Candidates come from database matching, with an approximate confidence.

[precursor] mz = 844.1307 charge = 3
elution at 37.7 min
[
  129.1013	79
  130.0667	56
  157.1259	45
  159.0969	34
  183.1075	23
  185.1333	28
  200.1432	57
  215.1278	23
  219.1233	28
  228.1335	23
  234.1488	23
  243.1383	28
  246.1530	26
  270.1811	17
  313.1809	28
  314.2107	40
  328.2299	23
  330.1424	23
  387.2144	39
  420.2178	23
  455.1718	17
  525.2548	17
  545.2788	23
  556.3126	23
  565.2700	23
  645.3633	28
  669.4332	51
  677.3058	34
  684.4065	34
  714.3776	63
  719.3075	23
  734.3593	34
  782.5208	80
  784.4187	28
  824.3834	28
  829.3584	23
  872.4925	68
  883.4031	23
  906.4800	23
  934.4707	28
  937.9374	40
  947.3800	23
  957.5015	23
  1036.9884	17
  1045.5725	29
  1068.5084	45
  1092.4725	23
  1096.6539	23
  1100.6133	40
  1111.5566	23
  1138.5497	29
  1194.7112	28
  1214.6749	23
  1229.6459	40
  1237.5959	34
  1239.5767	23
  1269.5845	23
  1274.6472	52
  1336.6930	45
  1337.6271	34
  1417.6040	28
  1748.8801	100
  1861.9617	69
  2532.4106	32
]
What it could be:
1) AKGVSLLLPTDVVVADKFAADADSK (prob. 0.90)
Modifications: none
Formula: C113H188N28O37
Precursor error: +0.5 ppm
Intensity explained: 36%
Bonds covered: 10 of 24
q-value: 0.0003
Residues the ladder does not order: A1-K2, G3-L7, P9-V12, A15-K17, A19-D21, A22-D23, S24-K25
Peak labels: 129.1013 y1-H2O | 200.1432 b2 | 234.1488 y2 | 270.1811 int(VVA) | 314.2107 int(SLL) | 420.2178 y4 | 525.2548 y10-H2O++ | 669.4332 b7 | 677.3058 y7 | 782.5208 b8 | 824.3834 y8 | 934.4707 y9-H2O | 1138.5497 y11 | 1194.7112 b12 | 1237.5959 y12 | 1336.6930 y13 | 1748.8801 y17 | 1861.9617 y18

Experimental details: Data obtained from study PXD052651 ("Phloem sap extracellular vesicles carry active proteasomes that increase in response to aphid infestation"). Sample source (organism): Cucumis melo var. momordica. Sample details: material: phloem sap extracellular vesicles. Cleaved with trypsin. Analysis was carried out on TripleTOF 5600.